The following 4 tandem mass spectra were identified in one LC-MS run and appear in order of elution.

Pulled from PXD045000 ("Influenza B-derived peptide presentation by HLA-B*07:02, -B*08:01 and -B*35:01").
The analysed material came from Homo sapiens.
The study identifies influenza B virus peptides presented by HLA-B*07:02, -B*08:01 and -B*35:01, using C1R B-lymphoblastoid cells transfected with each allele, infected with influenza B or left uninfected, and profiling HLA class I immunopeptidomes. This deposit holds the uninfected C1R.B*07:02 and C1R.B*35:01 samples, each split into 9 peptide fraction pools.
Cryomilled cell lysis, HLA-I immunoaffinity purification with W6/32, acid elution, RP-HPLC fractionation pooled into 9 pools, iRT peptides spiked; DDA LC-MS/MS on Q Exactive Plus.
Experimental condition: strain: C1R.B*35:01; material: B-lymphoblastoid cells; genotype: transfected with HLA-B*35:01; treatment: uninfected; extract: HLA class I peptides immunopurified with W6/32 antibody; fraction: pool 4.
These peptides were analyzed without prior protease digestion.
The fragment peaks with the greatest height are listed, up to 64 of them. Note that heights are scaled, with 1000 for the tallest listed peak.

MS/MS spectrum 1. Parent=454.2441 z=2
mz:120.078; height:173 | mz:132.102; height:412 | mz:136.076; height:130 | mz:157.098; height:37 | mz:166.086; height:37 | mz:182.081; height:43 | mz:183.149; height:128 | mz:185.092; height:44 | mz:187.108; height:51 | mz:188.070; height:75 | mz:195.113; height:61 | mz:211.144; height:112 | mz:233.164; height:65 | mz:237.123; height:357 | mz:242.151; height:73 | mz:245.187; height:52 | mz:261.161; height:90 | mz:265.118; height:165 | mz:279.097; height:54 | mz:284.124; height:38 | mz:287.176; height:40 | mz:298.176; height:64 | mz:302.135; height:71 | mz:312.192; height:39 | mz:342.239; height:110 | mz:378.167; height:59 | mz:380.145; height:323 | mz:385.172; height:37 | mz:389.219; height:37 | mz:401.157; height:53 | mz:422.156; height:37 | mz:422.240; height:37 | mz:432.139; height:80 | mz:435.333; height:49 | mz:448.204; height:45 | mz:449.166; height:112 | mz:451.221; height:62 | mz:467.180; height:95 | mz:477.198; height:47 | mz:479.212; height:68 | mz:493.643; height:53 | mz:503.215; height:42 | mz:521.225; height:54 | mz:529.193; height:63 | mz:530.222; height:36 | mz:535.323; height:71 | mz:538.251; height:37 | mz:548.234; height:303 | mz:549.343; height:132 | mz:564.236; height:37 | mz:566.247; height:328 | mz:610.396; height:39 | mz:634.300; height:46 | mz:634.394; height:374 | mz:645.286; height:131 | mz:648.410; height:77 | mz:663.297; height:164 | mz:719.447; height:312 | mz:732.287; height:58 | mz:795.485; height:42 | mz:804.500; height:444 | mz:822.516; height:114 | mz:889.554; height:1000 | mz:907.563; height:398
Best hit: TYDVSPLL
Conf.: near certain, 99%
Taxon: Homo sapiens
Neutral mass: 906.474 Da
Ions assigned:
mz:120.078; height:173; assignment:n/a | mz:132.102; height:412; assignment:y1 | mz:136.076; height:130; assignment:Y immonium | mz:157.098; height:37; assignment:n/a | mz:166.086; height:37; assignment:n/a | mz:182.081; height:43; assignment:n/a | mz:183.149; height:128; assignment:n/a | mz:185.092; height:44; assignment:n/a | mz:187.108; height:51; assignment:n/a | mz:188.070; height:75; assignment:n/a | mz:195.113; height:61; assignment:n/a | mz:211.144; height:112; assignment:n/a | mz:233.164; height:65; assignment:n/a | mz:237.123; height:357; assignment:a2 | mz:242.151; height:73; assignment:n/a | mz:245.187; height:52; assignment:y2 | mz:261.161; height:90; assignment:n/a | mz:265.118; height:165; assignment:b2 | mz:279.097; height:54; assignment:n/a | mz:284.124; height:38; assignment:DVS-H2O internal | mz:287.176; height:40; assignment:n/a | mz:298.176; height:64; assignment:SPL internal | mz:302.135; height:71; assignment:DVS internal | mz:312.192; height:39; assignment:n/a | mz:342.239; height:110; assignment:y3 | mz:378.167; height:59; assignment:YDV internal | mz:380.145; height:323; assignment:b3 | mz:385.172; height:37; assignment:n/a | mz:389.219; height:37; assignment:n/a | mz:401.157; height:53; assignment:n/a | mz:422.156; height:37; assignment:n/a | mz:422.240; height:37; assignment:n/a | mz:432.139; height:80; assignment:n/a | mz:435.333; height:49; assignment:n/a | mz:448.204; height:45; assignment:n/a | mz:449.166; height:112; assignment:n/a | mz:451.221; height:62; assignment:a4 | mz:467.180; height:95; assignment:n/a | mz:477.198; height:47; assignment:n/a | mz:479.212; height:68; assignment:b4 | mz:493.643; height:53; assignment:n/a | mz:503.215; height:42; assignment:n/a | mz:521.225; height:54; assignment:n/a | mz:529.193; height:63; assignment:n/a | mz:530.222; height:36; assignment:n/a | mz:535.323; height:71; assignment:n/a | mz:538.251; height:37; assignment:a5 | mz:548.234; height:303; assignment:b5-H2O | mz:549.343; height:132; assignment:n/a | mz:564.236; height:37; assignment:n/a | mz:566.247; height:328; assignment:b5 | mz:610.396; height:39; assignment:n/a | mz:634.300; height:46; assignment:n/a | mz:634.394; height:374; assignment:n/a | mz:645.286; height:131; assignment:b6-H2O | mz:648.410; height:77; assignment:n/a | mz:663.297; height:164; assignment:b6 | mz:719.447; height:312; assignment:n/a | mz:732.287; height:58; assignment:n/a | mz:795.485; height:42; assignment:n/a | mz:804.500; height:444; assignment:n/a | mz:822.516; height:114; assignment:n/a | mz:889.554; height:1000; assignment:n/a | mz:907.563; height:398; assignment:n/a

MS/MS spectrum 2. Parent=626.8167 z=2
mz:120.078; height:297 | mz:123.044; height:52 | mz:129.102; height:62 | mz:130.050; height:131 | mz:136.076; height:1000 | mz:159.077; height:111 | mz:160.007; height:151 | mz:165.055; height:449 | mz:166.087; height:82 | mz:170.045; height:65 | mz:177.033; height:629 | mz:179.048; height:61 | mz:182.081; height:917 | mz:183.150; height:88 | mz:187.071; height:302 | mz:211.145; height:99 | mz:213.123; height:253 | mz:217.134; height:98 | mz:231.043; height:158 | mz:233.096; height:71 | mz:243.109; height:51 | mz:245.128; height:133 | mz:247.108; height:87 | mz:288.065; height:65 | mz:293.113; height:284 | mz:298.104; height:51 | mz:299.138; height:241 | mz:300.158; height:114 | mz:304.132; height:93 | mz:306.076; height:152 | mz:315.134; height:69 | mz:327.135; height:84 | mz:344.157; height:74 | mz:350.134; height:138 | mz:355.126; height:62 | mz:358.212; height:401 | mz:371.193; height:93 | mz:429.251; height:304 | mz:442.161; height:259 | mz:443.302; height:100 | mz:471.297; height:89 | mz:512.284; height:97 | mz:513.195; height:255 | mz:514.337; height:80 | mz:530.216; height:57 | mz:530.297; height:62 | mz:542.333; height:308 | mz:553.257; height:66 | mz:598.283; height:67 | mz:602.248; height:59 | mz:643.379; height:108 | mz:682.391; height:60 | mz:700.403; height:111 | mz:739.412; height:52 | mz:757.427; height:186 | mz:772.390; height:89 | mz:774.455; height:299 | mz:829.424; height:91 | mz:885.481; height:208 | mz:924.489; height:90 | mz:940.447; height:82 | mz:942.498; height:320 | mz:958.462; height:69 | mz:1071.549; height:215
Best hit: IPFLATGGQGEY
Conf.: very likely, 95%
Taxon: Homo sapiens
Neutral mass: 1251.619 Da
Ions assigned:
mz:120.078; height:297; assignment:F immonium | mz:123.044; height:52; assignment:n/a | mz:129.102; height:62; assignment:n/a | mz:130.050; height:131; assignment:n/a | mz:136.076; height:1000; assignment:Y immonium | mz:159.077; height:111; assignment:TG internal | mz:160.007; height:151; assignment:n/a | mz:165.055; height:449; assignment:n/a | mz:166.087; height:82; assignment:n/a | mz:170.045; height:65; assignment:n/a | mz:177.033; height:629; assignment:n/a | mz:179.048; height:61; assignment:n/a | mz:182.081; height:917; assignment:y1 | mz:183.150; height:88; assignment:a2 | mz:187.071; height:302; assignment:GE internal | mz:211.145; height:99; assignment:b2 | mz:213.123; height:253; assignment:n/a | mz:217.134; height:98; assignment:PF-CO internal | mz:231.043; height:158; assignment:n/a | mz:233.096; height:71; assignment:n/a | mz:243.109; height:51; assignment:GGQ internal | mz:245.128; height:133; assignment:PF internal | mz:247.108; height:87; assignment:n/a | mz:288.065; height:65; assignment:n/a | mz:293.113; height:284; assignment:y2-H2O | mz:298.104; height:51; assignment:n/a | mz:299.138; height:241; assignment:n/a | mz:300.158; height:114; assignment:n/a | mz:304.132; height:93; assignment:n/a | mz:306.076; height:152; assignment:n/a | mz:315.134; height:69; assignment:n/a | mz:327.135; height:84; assignment:n/a | mz:344.157; height:74; assignment:TGGQ internal | mz:350.134; height:138; assignment:y3-H2O | mz:355.126; height:62; assignment:n/a | mz:358.212; height:401; assignment:b3 | mz:371.193; height:93; assignment:n/a | mz:429.251; height:304; assignment:PFLA internal | mz:442.161; height:259; assignment:n/a | mz:443.302; height:100; assignment:a4 | mz:471.297; height:89; assignment:b4 | mz:512.284; height:97; assignment:n/a | mz:513.195; height:255; assignment:n/a | mz:514.337; height:80; assignment:a5 | mz:530.216; height:57; assignment:n/a | mz:530.297; height:62; assignment:PFLAT internal | mz:542.333; height:308; assignment:b5 | mz:553.257; height:66; assignment:n/a | mz:598.283; height:67; assignment:n/a | mz:602.248; height:59; assignment:n/a | mz:643.379; height:108; assignment:b6 | mz:682.391; height:60; assignment:b7-H2O | mz:700.403; height:111; assignment:b7 | mz:739.412; height:52; assignment:b8-H2O | mz:757.427; height:186; assignment:b8 | mz:772.390; height:89; assignment:n/a | mz:774.455; height:299; assignment:n/a | mz:829.424; height:91; assignment:n/a | mz:885.481; height:208; assignment:b9 | mz:924.489; height:90; assignment:b10-H2O | mz:940.447; height:82; assignment:n/a | mz:942.498; height:320; assignment:b10 | mz:958.462; height:69; assignment:n/a | mz:1071.549; height:215; assignment:b11

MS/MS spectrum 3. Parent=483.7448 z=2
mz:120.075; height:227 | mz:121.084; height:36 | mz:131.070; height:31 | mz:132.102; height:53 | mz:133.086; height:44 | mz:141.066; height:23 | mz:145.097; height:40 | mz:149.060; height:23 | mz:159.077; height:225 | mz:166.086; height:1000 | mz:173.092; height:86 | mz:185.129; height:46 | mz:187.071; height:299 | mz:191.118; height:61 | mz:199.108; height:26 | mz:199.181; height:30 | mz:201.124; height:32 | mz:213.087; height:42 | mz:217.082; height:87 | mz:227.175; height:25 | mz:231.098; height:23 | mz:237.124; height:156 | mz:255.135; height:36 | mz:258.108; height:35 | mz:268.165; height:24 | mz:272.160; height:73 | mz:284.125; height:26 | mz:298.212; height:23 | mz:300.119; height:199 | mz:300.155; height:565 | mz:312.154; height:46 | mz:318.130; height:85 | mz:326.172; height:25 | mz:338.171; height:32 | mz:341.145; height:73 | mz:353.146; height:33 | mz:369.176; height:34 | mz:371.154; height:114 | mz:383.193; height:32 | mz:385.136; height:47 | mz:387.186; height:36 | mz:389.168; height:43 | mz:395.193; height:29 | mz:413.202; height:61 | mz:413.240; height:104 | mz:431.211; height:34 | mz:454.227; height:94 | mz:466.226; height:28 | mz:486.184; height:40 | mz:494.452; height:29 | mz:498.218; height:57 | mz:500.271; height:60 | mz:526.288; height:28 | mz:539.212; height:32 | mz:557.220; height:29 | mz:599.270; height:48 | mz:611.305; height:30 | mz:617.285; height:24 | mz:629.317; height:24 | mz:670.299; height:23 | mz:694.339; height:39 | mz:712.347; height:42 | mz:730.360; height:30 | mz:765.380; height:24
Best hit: DALLSETAF
Conf.: near certain, 99%
Taxon: Homo sapiens
Neutral mass: 965.475 Da
Ions assigned:
mz:120.075; height:227; assignment:n/a | mz:121.084; height:36; assignment:n/a | mz:131.070; height:31; assignment:n/a | mz:132.102; height:53; assignment:n/a | mz:133.086; height:44; assignment:n/a | mz:141.066; height:23; assignment:n/a | mz:145.097; height:40; assignment:TA-CO internal | mz:149.060; height:23; assignment:n/a | mz:159.077; height:225; assignment:a2 | mz:166.086; height:1000; assignment:y1 | mz:173.092; height:86; assignment:TA internal | mz:185.129; height:46; assignment:AL internal | mz:187.071; height:299; assignment:b2 | mz:191.118; height:61; assignment:n/a | mz:199.108; height:26; assignment:n/a | mz:199.181; height:30; assignment:LL-CO internal | mz:201.124; height:32; assignment:LS internal | mz:213.087; height:42; assignment:ET-H2O internal | mz:217.082; height:87; assignment:SE internal | mz:227.175; height:25; assignment:LL internal | mz:231.098; height:23; assignment:ET internal | mz:237.124; height:156; assignment:y2 | mz:255.135; height:36; assignment:n/a | mz:258.108; height:35; assignment:n/a | mz:268.165; height:24; assignment:n/a | mz:272.160; height:73; assignment:a3 | mz:284.125; height:26; assignment:n/a | mz:298.212; height:23; assignment:ALL internal | mz:300.119; height:199; assignment:SET-H2O internal | mz:300.155; height:565; assignment:b3 | mz:312.154; height:46; assignment:n/a | mz:318.130; height:85; assignment:SET internal | mz:326.172; height:25; assignment:n/a | mz:338.171; height:32; assignment:y3 | mz:341.145; height:73; assignment:n/a | mz:353.146; height:33; assignment:n/a | mz:369.176; height:34; assignment:n/a | mz:371.154; height:114; assignment:n/a | mz:383.193; height:32; assignment:n/a | mz:385.136; height:47; assignment:n/a | mz:387.186; height:36; assignment:n/a | mz:389.168; height:43; assignment:SETA internal | mz:395.193; height:29; assignment:n/a | mz:413.202; height:61; assignment:n/a | mz:413.240; height:104; assignment:b4 | mz:431.211; height:34; assignment:LSET internal | mz:454.227; height:94; assignment:n/a | mz:466.226; height:28; assignment:n/a | mz:486.184; height:40; assignment:n/a | mz:494.452; height:29; assignment:n/a | mz:498.218; height:57; assignment:n/a | mz:500.271; height:60; assignment:b5 | mz:526.288; height:28; assignment:n/a | mz:539.212; height:32; assignment:n/a | mz:557.220; height:29; assignment:n/a | mz:599.270; height:48; assignment:n/a | mz:611.305; height:30; assignment:b6-H2O | mz:617.285; height:24; assignment:n/a | mz:629.317; height:24; assignment:b6 | mz:670.299; height:23; assignment:n/a | mz:694.339; height:39; assignment:n/a | mz:712.347; height:42; assignment:b7-H2O | mz:730.360; height:30; assignment:b7 | mz:765.380; height:24; assignment:n/a

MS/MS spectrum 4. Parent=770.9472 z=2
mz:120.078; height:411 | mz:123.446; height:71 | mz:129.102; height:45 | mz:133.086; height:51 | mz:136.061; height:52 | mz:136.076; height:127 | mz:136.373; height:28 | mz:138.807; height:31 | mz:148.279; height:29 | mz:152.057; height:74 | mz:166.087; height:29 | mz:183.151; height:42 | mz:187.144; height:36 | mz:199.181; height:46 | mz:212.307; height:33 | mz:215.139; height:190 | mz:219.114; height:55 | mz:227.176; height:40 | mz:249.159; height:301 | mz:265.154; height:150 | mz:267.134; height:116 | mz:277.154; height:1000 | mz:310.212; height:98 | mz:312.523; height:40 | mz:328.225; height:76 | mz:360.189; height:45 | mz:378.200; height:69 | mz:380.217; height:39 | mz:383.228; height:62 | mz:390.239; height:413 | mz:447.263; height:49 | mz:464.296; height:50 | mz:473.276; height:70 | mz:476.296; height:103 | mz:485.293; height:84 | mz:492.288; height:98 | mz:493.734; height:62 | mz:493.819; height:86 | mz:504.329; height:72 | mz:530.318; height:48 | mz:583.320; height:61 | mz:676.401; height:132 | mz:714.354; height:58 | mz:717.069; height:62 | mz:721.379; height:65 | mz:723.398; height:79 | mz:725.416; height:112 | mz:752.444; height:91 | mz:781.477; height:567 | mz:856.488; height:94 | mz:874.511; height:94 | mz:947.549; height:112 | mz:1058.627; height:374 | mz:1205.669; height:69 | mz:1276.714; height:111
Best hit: KTVYALPTIAFAFV
Conf.: very likely, 90%
Taxon: Homo sapiens
Neutral mass: 1539.880 Da
Ions assigned:
mz:120.078; height:411; assignment:F immonium | mz:123.446; height:71; assignment:n/a | mz:129.102; height:45; assignment:n/a | mz:133.086; height:51; assignment:n/a | mz:136.061; height:52; assignment:n/a | mz:136.076; height:127; assignment:Y immonium | mz:136.373; height:28; assignment:n/a | mz:138.807; height:31; assignment:n/a | mz:148.279; height:29; assignment:n/a | mz:152.057; height:74; assignment:n/a | mz:166.087; height:29; assignment:n/a | mz:183.151; height:42; assignment:n/a | mz:187.144; height:36; assignment:n/a | mz:199.181; height:46; assignment:n/a | mz:212.307; height:33; assignment:n/a | mz:215.139; height:190; assignment:n/a | mz:219.114; height:55; assignment:n/a | mz:227.176; height:40; assignment:n/a | mz:249.159; height:301; assignment:n/a | mz:265.154; height:150; assignment:y2 | mz:267.134; height:116; assignment:n/a | mz:277.154; height:1000; assignment:n/a | mz:310.212; height:98; assignment:n/a | mz:312.523; height:40; assignment:n/a | mz:328.225; height:76; assignment:n/a | mz:360.189; height:45; assignment:n/a | mz:378.200; height:69; assignment:n/a | mz:380.217; height:39; assignment:n/a | mz:383.228; height:62; assignment:ALPT internal | mz:390.239; height:413; assignment:n/a | mz:447.263; height:49; assignment:VYAL internal | mz:464.296; height:50; assignment:n/a | mz:473.276; height:70; assignment:n/a | mz:476.296; height:103; assignment:n/a | mz:485.293; height:84; assignment:b9-H2O²⁺ | mz:492.288; height:98; assignment:b4 | mz:493.734; height:62; assignment:n/a | mz:493.819; height:86; assignment:n/a | mz:504.329; height:72; assignment:n/a | mz:530.318; height:48; assignment:n/a | mz:583.320; height:61; assignment:n/a | mz:676.401; height:132; assignment:b6 | mz:714.354; height:58; assignment:n/a | mz:717.069; height:62; assignment:n/a | mz:721.379; height:65; assignment:n/a | mz:723.398; height:79; assignment:n/a | mz:725.416; height:112; assignment:n/a | mz:752.444; height:91; assignment:n/a | mz:781.477; height:567; assignment:n/a | mz:856.488; height:94; assignment:b8-H2O | mz:874.511; height:94; assignment:b8 | mz:947.549; height:112; assignment:n/a | mz:1058.627; height:374; assignment:b10 | mz:1205.669; height:69; assignment:b11 | mz:1276.714; height:111; assignment:b12